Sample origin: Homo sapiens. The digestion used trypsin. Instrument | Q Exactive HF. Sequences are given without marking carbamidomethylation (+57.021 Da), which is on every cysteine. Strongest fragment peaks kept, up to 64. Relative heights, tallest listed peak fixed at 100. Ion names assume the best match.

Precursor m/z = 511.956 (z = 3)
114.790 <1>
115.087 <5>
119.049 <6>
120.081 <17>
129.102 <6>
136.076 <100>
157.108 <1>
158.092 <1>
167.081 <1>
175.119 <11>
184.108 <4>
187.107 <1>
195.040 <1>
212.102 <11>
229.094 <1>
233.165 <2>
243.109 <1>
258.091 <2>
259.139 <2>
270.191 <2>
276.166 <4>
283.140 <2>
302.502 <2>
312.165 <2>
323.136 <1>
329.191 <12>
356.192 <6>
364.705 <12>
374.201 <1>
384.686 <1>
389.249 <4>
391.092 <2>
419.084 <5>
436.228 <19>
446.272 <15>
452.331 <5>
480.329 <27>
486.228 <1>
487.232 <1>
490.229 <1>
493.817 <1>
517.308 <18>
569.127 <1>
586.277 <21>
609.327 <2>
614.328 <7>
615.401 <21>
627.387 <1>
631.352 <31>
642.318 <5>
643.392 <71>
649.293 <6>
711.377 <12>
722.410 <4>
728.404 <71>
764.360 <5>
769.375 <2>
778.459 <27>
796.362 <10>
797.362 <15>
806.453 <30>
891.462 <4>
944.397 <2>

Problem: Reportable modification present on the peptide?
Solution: No, none to report.

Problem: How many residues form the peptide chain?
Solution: A total of 13 residues.

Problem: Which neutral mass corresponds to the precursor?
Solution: 1532.846 Da, where the mass equals 3 times (m/z − 1.00728).

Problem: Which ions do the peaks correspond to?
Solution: 175.119: y1 +R | 276.166: y2 +T | 389.249: y3 +L | 446.272: y4 +G | 517.308: y5 +A | 631.352: y6 +N | 728.404: y7 +P | 364.705: y7^2+ | 891.462: y8 +Y | 270.191: b2 +RI | 480.329: b4 +PL | 643.392: b5 +Y | 806.453: b6 +Y | 157.108: y1-H2O | 158.092: y1-NH3 | 259.139: y2-NH3 | 614.328: y6-NH3 | 711.377: y7-NH3 | 356.192: y7-NH3^2+ | 452.331: a4 | 615.401: a5 | 778.459: a6 | 184.108: int PN-CO | 212.102: int PN | 243.109: int NAG | 283.140: int PNA | 136.076: immonium Y

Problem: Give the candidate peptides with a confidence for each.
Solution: RIPLYYPNAGLTR
Probability: 0.99

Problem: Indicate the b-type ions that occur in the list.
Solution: b2, b4, b5 and b6.

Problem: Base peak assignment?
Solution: Ion: immonium Y. m/z: 136.076. Corresponds to the immonium ion of tyrosine.